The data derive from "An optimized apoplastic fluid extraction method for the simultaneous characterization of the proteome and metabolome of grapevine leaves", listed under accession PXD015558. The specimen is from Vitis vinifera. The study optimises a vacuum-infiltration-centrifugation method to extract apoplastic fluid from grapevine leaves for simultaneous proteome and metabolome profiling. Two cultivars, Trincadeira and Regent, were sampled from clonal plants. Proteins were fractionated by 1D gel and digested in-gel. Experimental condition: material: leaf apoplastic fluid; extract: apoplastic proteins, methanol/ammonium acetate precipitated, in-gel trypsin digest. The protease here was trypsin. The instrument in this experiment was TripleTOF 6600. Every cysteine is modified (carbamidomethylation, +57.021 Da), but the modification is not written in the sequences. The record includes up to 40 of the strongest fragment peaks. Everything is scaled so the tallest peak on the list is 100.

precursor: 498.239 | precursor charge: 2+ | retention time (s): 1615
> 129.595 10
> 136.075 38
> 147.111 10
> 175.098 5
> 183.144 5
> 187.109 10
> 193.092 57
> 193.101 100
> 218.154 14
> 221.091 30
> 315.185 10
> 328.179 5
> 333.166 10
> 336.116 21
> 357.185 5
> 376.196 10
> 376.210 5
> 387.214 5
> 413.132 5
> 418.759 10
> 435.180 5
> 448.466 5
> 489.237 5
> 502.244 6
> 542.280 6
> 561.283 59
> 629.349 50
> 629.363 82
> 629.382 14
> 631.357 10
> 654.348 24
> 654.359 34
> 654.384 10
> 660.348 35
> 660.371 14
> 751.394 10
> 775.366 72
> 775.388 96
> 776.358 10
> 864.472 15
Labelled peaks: y1 (147.111); y2 (218.154); y3 (333.166); y5 (561.283); y6 (660.348); y7 (775.388); b2 (221.091); b3 (336.116); b4 (435.180); a2 (193.101); parent-H2O^2 (489.237); int(DVI) (328.179); Y immonium (136.075)
Peptide candidates:
1. GYDVIDDAK (prob. 99%)
Intensity explained: 46% | Bonds covered: 6 of 8 | Order not shown by the fragments: G1-Y2, I5-D6